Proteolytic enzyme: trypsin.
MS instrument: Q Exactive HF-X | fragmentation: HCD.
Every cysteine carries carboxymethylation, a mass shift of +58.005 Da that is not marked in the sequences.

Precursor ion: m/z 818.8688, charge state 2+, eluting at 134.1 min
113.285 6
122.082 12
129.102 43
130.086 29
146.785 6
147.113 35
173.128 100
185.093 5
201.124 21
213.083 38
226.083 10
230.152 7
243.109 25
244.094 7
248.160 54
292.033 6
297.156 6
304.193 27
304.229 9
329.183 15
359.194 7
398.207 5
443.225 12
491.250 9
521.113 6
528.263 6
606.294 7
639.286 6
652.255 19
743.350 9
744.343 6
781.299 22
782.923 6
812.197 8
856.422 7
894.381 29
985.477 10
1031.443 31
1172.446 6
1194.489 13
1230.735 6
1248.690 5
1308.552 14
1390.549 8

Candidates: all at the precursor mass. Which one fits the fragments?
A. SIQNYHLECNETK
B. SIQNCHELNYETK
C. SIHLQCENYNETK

It's A: SIQNYHLECNETK. Compare the matched b and y ions: 16 for A, 7 for B and 4 for C.

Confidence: firm
Annotation: 147.113 y1, 248.160 y2, 491.250 y4, 652.255 y5, 781.299 y6, 894.381 y7, 1031.443 y8, 1194.489 y9, 1308.552 y10, 201.124 b2, 329.183 b3, 443.225 b4, 606.294 b5, 743.350 b6, 856.422 b7, 985.477 b8, 129.102 y1-H2O, 130.086 y1-NH3, 230.152 y2-H2O, 359.194 y3-H2O, 173.128 a2, 226.083 int(NE-H2O), 243.109 int(QN), 244.094 int(NE)